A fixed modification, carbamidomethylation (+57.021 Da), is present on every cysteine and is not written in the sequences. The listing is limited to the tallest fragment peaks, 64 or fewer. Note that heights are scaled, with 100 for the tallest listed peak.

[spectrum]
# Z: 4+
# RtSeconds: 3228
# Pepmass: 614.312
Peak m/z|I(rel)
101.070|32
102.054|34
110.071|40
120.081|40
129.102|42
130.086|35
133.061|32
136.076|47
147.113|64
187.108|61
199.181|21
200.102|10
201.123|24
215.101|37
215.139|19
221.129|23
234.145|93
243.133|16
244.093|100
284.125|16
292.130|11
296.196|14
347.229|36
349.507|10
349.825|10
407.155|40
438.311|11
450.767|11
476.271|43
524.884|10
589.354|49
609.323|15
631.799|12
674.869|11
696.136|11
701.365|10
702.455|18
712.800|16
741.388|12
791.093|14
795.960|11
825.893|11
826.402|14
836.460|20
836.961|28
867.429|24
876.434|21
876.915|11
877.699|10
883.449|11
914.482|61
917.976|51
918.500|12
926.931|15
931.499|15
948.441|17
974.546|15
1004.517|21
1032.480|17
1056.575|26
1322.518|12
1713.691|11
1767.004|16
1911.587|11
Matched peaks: 101.070 (imm. Q), 102.054 (imm. E), 110.071 (imm. H), 129.102 (y1-H2O), 130.086 (y1-NH3), 136.076 (imm. Y), 147.113 (y1), 187.108 (a2), 215.101 (b2), 234.145 (y2), 347.229 (y3), 407.155 (int DQY), 476.271 (y4), 589.354 (y5), 825.893 (b13++), 826.402 (b13++ M+1), 917.976 (y15++)
Assignment: VDQYLYHMRLSDETLLEISK via the M+1 peak
Probability: 70%
Runners-up: VDQ(deam)YLYHMRLSDETLLEISK [20%]
The extra dalton could be deamidation or an isotope peak.
Protein: Hexokinase-2 (HK2, P52789) | Species: Homo sapiens | Measured neutral mass: 2453.219 Da (M+1 peak)

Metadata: The sample derives from Homo sapiens. Protease used: trypsin. Fragmentation technique: HCD.